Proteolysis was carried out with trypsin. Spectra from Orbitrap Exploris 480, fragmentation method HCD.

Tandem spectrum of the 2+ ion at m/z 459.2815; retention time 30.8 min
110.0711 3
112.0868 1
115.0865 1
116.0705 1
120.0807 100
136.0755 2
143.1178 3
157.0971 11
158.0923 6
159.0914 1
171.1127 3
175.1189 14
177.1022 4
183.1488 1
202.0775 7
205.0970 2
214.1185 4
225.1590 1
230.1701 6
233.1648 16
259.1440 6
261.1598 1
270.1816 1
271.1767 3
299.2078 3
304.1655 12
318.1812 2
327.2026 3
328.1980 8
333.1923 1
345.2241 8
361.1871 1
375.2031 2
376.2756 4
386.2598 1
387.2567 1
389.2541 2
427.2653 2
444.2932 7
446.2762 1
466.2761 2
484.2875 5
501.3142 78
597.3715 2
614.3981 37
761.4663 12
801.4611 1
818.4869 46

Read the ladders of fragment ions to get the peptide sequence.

Taking the precursor at m/z 459.2815 with its charge of 2+, we get a neutral mass of 916.548 Da.

The y series is read from the C-terminus and starts from water plus a proton (19.018):
y1 175.1189: +156.1011 = R
y3 345.2241: +170.1052 = a gap that may be A + V, or G + L/I (this step gives no order)
y4 444.2932: +99.0691 = V
y5 501.3142: +57.0210 = G
y6 614.3981: +113.0839 = L/I
y7 761.4663: +147.0682 = F
y8 818.4869: +57.0206 = G
Last y ion to MH+: 99.07 = V

Here is the b series, read from the N-terminus and starting from a proton (1.007):
b? 157.0971: +156.0898 = a gap that may be R, or G + V (this step gives no order)
b? 304.1655: +147.0684 = F

So far the sequence reads VGFLGV[170.1052]R, with masses in place of the unread parts. L = Leu or Ile.

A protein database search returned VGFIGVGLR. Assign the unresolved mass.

Gap 170.1052 -> GL (170.106)
The peptide's calculated mass is 916.549 Da.

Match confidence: firm, 99%
Matched peaks: immonium F 120.0807, y5 501.3142, y8 818.4869, y6 614.3981, FI-CO internal 233.1648, y1 175.1189, y7 761.4663, b3 304.1655, b2 157.0971, y3-NH3 328.1980, y3 345.2241, y4 444.2932, y1-NH3 158.0923, y5-NH3 484.2875, GF-CO internal 177.1022, GVG internal 214.1185, IG-CO internal 143.1178, IG internal 171.1127, IGVG internal 327.2026, y2-NH3 271.1767, GFIG internal 375.2031, GFI internal 318.1812, GF internal 205.0970, y4-NH3 427.2653, y6-NH3 597.3715, FI internal 261.1598, immonium R-NH3 112.0868, y8-NH3 801.4611, IGV internal 270.1816